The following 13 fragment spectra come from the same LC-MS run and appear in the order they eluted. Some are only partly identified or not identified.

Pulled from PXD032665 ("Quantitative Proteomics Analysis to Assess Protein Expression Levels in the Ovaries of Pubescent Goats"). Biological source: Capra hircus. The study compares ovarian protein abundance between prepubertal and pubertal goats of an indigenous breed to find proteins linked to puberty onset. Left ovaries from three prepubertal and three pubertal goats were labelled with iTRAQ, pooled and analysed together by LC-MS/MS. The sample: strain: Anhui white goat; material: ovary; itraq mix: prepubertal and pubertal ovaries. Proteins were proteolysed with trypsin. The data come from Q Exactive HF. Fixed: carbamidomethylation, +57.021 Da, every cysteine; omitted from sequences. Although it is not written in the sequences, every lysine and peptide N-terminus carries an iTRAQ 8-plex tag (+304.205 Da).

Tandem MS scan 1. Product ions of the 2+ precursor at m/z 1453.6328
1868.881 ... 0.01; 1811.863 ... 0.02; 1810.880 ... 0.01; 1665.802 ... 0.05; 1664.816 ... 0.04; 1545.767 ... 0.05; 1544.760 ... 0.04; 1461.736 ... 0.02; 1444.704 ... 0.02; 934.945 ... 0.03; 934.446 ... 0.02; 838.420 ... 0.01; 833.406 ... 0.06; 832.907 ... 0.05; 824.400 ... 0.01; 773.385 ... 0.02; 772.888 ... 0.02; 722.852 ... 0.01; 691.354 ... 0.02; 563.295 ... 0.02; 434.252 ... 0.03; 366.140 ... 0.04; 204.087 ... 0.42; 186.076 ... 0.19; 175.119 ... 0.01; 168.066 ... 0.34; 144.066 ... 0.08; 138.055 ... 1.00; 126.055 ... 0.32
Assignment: none found
Measured neutral mass: 2905.251 Da

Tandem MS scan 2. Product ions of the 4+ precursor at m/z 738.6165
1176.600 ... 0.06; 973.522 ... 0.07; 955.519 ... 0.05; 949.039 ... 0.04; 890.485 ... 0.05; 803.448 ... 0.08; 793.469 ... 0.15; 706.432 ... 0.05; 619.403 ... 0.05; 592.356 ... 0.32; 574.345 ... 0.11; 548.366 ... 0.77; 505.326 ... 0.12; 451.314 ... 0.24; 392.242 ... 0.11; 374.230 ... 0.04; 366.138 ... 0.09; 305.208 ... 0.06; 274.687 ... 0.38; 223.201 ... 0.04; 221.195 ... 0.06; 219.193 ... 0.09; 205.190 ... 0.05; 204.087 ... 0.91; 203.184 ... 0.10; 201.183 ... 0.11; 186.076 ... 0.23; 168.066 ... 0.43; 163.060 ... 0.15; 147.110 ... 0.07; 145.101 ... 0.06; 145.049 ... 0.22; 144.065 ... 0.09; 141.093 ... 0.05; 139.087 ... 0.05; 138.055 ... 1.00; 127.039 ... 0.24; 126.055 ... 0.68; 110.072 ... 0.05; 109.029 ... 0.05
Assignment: no peptide assigned
Measured neutral mass: 2950.437 Da

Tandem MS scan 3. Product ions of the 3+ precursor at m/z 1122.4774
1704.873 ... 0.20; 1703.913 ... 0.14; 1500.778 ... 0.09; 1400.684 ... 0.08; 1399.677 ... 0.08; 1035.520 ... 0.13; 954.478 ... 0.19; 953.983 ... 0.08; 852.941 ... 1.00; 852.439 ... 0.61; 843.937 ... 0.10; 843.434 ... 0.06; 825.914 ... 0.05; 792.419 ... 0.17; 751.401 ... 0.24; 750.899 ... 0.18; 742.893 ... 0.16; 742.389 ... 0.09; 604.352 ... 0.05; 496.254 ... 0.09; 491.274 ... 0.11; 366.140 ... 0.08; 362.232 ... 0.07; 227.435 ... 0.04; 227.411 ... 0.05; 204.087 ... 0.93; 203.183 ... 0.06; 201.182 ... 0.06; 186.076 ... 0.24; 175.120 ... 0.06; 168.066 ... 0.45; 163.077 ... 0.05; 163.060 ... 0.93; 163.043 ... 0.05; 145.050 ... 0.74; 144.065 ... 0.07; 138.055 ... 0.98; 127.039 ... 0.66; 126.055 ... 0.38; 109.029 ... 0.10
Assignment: GELN[Glycan:HexNAc2Hex9]STVFSSR 90%
Calculated monoisotopic mass: 3364.4228 Da | Mass error: -3.7 ppm | Measured neutral mass: 3364.410 Da
Ion assignments:
ion	m/z
ox HexNAc fragment	138.06
ox HexNAc fragment	144.07
ox HexNAc-2H2O	168.07
y1	175.12
ox HexNAc-H2O	186.08
ox HexNAc	204.09
b1	362.23
ox HexHexNAc	366.14
b2	491.27
y4	496.25
b3	604.35
Y0++	750.90
Y0++ isotope	751.40
Y1++	852.44
Y1++ isotope	852.94
Y2++	953.98
Y0	1500.78

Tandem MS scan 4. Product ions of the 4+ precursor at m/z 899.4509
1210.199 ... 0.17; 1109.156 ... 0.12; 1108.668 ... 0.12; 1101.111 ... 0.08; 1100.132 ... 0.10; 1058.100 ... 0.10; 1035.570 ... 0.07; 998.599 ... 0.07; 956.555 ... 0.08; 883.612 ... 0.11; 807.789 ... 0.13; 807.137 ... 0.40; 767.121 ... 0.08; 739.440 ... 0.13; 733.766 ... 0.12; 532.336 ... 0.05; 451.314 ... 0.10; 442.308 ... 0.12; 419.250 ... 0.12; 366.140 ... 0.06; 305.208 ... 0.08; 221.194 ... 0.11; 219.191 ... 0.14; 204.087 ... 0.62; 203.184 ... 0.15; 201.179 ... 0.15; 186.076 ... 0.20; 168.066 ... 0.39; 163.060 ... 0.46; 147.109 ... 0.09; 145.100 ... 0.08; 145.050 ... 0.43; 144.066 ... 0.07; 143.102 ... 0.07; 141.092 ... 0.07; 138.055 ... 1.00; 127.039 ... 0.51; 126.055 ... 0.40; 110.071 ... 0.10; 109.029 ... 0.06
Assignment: N[Glycan:HexNAc2Hex6]ITAQICIDKK 90%
Calculated monoisotopic mass: 3593.7883 Da | Mass error: -3.8 ppm | Measured neutral mass: 3593.774 Da
Ion assignments:
ion	m/z
ox HexNAc fragment	138.06
ox HexNAc fragment	144.07
ox HexNAc-2H2O	168.07
ox HexNAc-H2O	186.08
ox HexNAc	204.09
whole tag	305.21
ox HexHexNAc	366.14
b1	419.25
y2++	442.31
y1	451.31
b2	532.34
Y0+++	739.44
Y1+++	807.14
y2	883.61
Y0++	1108.67
Y1++	1210.20

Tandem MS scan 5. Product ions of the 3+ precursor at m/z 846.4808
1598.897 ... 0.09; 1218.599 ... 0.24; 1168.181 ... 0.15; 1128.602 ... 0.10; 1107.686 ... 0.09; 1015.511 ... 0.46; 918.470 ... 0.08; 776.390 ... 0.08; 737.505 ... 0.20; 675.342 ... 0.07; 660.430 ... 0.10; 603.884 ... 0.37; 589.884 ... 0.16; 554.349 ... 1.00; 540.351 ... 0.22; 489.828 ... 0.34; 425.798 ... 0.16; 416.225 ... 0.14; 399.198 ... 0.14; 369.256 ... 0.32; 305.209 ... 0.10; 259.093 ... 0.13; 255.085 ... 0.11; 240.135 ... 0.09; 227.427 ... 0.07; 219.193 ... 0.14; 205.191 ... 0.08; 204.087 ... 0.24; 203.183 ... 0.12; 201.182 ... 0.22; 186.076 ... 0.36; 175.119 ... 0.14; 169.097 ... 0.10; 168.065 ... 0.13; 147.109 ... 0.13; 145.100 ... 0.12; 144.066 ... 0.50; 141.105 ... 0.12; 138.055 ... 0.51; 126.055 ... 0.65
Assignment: unassigned
Measured neutral mass: 2536.421 Da

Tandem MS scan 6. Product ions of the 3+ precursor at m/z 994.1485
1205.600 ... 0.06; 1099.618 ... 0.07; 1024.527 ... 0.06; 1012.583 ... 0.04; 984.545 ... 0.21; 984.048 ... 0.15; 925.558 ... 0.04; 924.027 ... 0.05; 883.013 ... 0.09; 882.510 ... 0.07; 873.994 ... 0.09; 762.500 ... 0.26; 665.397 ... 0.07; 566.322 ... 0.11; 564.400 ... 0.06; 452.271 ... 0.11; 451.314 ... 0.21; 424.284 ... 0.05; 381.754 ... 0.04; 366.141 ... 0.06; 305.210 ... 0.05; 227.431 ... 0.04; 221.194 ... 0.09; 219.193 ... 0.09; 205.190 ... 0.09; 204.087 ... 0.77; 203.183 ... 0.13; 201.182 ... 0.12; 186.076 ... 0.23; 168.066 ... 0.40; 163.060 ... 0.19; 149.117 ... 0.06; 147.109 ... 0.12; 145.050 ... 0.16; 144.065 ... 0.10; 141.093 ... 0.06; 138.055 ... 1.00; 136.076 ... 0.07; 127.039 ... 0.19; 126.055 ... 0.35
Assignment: FN[Glycan:HexNAc2Hex5]VSSYPTLK 90%
Calculated monoisotopic mass: 2979.4308 Da | Mass error: -2.4 ppm | Measured neutral mass: 2979.424 Da
Ion assignments:
ion	m/z
immonium Y	136.08
ox HexNAc fragment	138.06
ox HexNAc fragment	144.07
ox HexNAc-2H2O	168.07
ox HexNAc-H2O	186.08
ox HexNAc	204.09
whole tag	305.21
ox HexHexNAc	366.14
y4++	381.75
a1	424.28
y1	451.31
y2	564.40
b2	566.32
b3	665.40
y4	762.50
Y0++	882.51
Y0++ isotope	883.01
y5	925.56
Y1++	984.05
Y1++ isotope	984.55
y6	1012.58
y7	1099.62

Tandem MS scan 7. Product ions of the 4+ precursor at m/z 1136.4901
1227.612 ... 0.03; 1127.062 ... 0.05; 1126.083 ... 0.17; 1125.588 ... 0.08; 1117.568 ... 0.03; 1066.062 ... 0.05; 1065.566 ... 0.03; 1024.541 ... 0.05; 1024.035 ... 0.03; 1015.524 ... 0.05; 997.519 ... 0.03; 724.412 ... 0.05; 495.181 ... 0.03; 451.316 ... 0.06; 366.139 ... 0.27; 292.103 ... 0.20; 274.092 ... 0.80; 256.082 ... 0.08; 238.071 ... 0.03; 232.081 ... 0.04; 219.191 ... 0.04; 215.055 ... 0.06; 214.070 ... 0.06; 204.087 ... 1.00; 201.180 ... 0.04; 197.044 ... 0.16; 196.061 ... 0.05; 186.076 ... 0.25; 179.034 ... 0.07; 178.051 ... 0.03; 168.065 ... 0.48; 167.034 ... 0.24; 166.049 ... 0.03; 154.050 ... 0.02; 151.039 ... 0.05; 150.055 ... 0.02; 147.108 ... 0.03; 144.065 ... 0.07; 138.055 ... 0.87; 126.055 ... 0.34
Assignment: N[Glycan:HexNAc4Hex5NeuAc3]SSLCALCIGSEK 90%
Calculated monoisotopic mass: 4541.9378 Da | Mass error: -1.4 ppm | Measured neutral mass: 4541.931 Da
Ion assignments:
ion	m/z
ox HexNAc fragment	138.06
ox HexNAc fragment	144.07
ox HexNAc-2H2O	168.07
ox HexNAc-H2O	186.08
ox HexNAc	204.09
ox NeuAc-H2O	274.09
ox NeuAc	292.10
ox HexHexNAc	366.14
y1	451.32
y4	724.41
y6	997.52
Y0++	1024.04
Y0++ isotope	1024.54
Y1++	1125.59
Y1++ isotope	1126.08

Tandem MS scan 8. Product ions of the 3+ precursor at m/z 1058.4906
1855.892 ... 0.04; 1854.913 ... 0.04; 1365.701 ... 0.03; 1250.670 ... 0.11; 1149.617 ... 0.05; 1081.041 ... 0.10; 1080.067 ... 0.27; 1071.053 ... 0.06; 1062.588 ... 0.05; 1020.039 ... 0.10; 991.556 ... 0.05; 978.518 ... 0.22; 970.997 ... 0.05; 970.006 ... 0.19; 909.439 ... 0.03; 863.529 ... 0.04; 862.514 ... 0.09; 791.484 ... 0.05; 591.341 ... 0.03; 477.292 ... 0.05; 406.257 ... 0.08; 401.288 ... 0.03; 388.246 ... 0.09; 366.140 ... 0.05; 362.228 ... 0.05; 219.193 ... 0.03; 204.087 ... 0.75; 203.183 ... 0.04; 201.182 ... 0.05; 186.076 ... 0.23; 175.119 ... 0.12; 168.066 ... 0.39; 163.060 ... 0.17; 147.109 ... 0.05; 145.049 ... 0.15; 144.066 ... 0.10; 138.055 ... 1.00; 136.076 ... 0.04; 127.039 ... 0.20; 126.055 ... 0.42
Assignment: TAN[Glycan:HexNAc2Hex5]DTSAEAYNLLLR at M+1 90%
Calculated monoisotopic mass: 3171.4495 Da | Measured neutral mass: 3172.450 Da (M+1 peak)
Ion assignments:
ion	m/z
immonium Y	136.08
ox HexNAc fragment	138.06
ox HexNAc fragment	144.07
ox HexNAc-2H2O	168.07
y1	175.12
ox HexNAc-H2O	186.08
ox HexNAc	204.09
ox HexHexNAc	366.14
y3	401.29
b1	406.26
b2	477.29
b3	591.34
y6	791.48
y7	862.51
Y0++	978.52
y8	991.56
y9	1062.59
Y1++	1080.07
y10	1149.62
y11	1250.67
y12	1365.70

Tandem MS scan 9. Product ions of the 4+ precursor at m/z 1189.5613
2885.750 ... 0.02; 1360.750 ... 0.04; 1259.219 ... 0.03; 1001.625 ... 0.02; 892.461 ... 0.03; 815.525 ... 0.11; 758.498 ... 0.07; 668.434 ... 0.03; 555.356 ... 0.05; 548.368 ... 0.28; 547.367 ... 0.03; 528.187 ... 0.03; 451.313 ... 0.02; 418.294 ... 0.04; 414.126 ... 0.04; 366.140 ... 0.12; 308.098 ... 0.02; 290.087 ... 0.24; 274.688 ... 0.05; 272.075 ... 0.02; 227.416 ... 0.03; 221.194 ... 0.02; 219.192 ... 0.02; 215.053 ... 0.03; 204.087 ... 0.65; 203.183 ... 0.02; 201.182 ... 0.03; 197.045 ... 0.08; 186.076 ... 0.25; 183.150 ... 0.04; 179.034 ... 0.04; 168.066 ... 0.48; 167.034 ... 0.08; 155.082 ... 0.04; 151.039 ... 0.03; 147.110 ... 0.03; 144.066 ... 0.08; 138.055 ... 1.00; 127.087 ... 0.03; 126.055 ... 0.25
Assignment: LHINYNN[Glycan:HexNAc4Hex5NeuGc2]LTESVGPLPK at M+1 90%
Calculated monoisotopic mass: 4753.1835 Da | Measured neutral mass: 4754.216 Da (M+1 peak)
Ion assignments:
ion	m/z
internal GP-CO	127.09
ox HexNAc fragment	138.06
ox HexNAc fragment	144.07
internal GP	155.08
ox HexNAc-2H2O	168.07
ox HexNAc-H2O	186.08
ox HexNAc	204.09
y2++	274.69
ox NeuGc-H2O	290.09
ox NeuGc	308.10
ox HexHexNAc	366.14
b1	418.29
y1	451.31
ox Hex2HexNAc	528.19
y2	548.37
b2	555.36
b3	668.43
y4	758.50
y5	815.53
y7	1001.63
Y0++	1259.22
Y1++	1360.75

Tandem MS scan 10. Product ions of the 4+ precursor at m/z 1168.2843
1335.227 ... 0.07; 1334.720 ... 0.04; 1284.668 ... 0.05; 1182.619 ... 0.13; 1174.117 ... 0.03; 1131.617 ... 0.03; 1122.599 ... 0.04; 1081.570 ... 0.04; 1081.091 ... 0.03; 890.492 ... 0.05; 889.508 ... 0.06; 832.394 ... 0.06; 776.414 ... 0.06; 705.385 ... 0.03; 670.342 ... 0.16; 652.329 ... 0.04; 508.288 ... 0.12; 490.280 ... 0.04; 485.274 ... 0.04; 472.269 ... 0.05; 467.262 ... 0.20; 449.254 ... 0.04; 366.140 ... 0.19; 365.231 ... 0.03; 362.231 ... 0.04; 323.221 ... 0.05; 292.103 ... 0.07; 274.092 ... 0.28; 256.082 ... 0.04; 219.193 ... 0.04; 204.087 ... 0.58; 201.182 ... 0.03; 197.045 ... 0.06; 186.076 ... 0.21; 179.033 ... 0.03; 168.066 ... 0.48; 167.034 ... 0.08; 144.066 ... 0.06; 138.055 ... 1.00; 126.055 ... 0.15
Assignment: GTAGNALIEGASQLVGENR carrying about 2508 Da of N-glycan of unsettled composition, taking the precursor as the M+1 isotope peak 90%
Measured neutral mass: 4669.108 Da
Ion assignments:
ion	m/z
ox HexNAc fragment	138.06
ox HexNAc fragment	144.07
ox HexNAc-2H2O	168.07
ox HexNAc-H2O	186.08
ox HexNAc	204.09
b1	362.23
ox HexHexNAc	366.14
y6-NH3	670.34
b5	705.39
b6	776.41
b7	889.51
Y0++	1081.09
b9	1131.62
Y1++	1182.62

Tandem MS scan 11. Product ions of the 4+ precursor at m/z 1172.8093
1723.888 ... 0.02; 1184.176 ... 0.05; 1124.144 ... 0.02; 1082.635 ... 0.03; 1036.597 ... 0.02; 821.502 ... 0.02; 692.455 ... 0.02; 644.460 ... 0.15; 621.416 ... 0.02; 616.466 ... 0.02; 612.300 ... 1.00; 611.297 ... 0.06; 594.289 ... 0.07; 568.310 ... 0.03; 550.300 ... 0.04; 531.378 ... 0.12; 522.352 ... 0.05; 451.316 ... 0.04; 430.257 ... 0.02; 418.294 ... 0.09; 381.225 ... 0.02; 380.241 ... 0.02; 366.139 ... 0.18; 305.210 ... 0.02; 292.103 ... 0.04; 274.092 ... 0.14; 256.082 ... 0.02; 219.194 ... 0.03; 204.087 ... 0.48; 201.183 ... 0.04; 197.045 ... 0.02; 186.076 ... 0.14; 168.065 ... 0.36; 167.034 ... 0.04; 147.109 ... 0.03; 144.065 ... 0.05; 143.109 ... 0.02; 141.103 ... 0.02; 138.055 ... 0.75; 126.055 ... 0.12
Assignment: LLLPSNWSQEAVAK, glycosylated (about 2524 Da of glycan, composition uncertain) 90%
Measured neutral mass: 4687.208 Da
Ion assignments:
ion	m/z
ox HexNAc fragment	138.06
ox HexNAc fragment	144.07
ox HexNAc-2H2O	168.07
ox HexNAc-H2O	186.08
ox HexNAc	204.09
whole tag	305.21
ox HexHexNAc	366.14
b1	418.29
y1	451.32
y2	522.35
b2	531.38
a3	616.47
y3	621.42
b3	644.46
y4	692.46
y5	821.50
y7	1036.60
Y0++	1082.64
Y1++	1184.18

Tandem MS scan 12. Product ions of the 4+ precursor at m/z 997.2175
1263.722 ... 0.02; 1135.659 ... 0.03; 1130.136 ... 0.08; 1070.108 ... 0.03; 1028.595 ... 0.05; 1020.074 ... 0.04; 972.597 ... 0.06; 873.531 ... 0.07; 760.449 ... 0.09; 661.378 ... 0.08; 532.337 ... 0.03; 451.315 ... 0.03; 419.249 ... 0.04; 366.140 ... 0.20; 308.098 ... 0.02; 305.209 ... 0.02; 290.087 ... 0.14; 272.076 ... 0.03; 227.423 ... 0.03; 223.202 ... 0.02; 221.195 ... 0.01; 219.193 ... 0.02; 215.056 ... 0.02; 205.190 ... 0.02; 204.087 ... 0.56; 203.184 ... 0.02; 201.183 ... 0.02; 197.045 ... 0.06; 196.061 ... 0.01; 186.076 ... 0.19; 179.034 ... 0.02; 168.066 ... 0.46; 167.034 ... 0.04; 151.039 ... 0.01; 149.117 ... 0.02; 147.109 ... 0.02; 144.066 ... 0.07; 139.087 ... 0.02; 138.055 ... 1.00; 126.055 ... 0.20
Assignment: NLEVIVYQVEN[Glycan:HexNAc4Hex5NeuGc1]K 90%
Calculated monoisotopic mass: 3984.8545 Da | Mass error: -3.4 ppm | Measured neutral mass: 3984.841 Da
Ion assignments:
ion	m/z
ox HexNAc fragment	138.06
ox HexNAc fragment	144.07
ox HexNAc-2H2O	168.07
ox HexNAc-H2O	186.08
ox HexNAc	204.09
ox NeuGc-H2O	290.09
whole tag	305.21
ox NeuGc	308.10
ox HexHexNAc	366.14
b1	419.25
y1	451.32
b2	532.34
b3	661.38
b4	760.45
b5	873.53
b6	972.60
Y0++	1028.60
Y1++	1130.14
b7	1135.66
b8	1263.72

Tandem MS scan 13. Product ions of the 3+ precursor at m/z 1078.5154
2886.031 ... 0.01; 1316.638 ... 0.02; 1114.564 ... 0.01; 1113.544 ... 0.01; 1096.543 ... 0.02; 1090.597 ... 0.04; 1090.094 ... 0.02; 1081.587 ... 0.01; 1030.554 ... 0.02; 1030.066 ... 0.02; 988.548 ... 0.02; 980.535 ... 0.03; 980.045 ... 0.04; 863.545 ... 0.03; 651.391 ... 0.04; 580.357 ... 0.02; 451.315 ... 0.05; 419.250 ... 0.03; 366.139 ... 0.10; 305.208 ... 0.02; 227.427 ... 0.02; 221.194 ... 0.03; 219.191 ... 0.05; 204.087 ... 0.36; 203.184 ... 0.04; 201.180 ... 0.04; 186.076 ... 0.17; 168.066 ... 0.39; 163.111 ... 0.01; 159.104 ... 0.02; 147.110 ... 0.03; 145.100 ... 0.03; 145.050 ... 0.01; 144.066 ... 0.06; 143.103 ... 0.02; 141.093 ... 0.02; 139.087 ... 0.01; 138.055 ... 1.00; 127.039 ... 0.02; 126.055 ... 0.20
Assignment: N[Glycan:HexNAc3Hex4]MTLFSDLVAEK 90%
Calculated monoisotopic mass: 3232.5404 Da | Mass error: -5.0 ppm | Organism: Capra hircus | Measured neutral mass: 3232.524 Da
Ion assignments:
ion	m/z
ox HexNAc fragment	138.06
ox HexNAc fragment	144.07
ox HexNAc-2H2O	168.07
ox HexNAc-H2O	186.08
ox HexNAc	204.09
whole tag	305.21
ox HexHexNAc	366.14
b1	419.25
y1	451.32
y2	580.36
y3	651.39
y5	863.55
Y0++	988.55
Y1++	1090.09
Y1++ isotope	1090.60
b7	1113.54